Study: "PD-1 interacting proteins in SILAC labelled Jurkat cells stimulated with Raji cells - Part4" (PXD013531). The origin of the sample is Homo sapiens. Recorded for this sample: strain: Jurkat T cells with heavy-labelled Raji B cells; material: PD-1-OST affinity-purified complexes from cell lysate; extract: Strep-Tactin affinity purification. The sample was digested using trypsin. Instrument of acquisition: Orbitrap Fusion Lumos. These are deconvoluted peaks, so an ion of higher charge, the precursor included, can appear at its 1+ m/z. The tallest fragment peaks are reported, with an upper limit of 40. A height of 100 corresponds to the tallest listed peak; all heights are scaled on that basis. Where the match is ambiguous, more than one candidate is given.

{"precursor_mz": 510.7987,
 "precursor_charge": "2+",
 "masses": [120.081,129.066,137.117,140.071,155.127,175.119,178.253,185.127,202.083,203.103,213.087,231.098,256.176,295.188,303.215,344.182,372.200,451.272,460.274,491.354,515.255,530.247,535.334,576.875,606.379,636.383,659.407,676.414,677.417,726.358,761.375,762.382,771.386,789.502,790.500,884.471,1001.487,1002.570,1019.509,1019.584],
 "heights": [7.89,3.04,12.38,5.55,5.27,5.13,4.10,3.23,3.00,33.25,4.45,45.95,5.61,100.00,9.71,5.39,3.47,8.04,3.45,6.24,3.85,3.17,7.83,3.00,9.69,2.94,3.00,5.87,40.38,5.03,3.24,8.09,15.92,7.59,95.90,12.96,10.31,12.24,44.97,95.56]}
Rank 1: TELADK[Label:13C(6)15N(2)]VTK[Label:13C(6)15N(2)] (prob. 0.99)
Mods: a heavy SILAC label on K6 and a heavy SILAC label on K9 | Formula: C31[13C]12H77N7[15N]4O16 | Calculated monoisotopic mass: 1019.5834 Da | Mass error: -0.5 ppm | Organism: Homo sapiens | Stretches of unproven order: K6-V7
Assigned peaks: y1-H2O (137.117) | y1 (155.127) | internal LA (185.127) | a2 (203.103) | b2-H2O (213.087) | b2 (231.098) | y2 (256.176) | b3 (344.182) | y8-H2O++ (451.272) | y8++ (460.274) | y4 (491.354) | b5 (530.247) | y5 (606.379) | y6-H2O (659.407) | y6 (677.417) | y7 (790.500)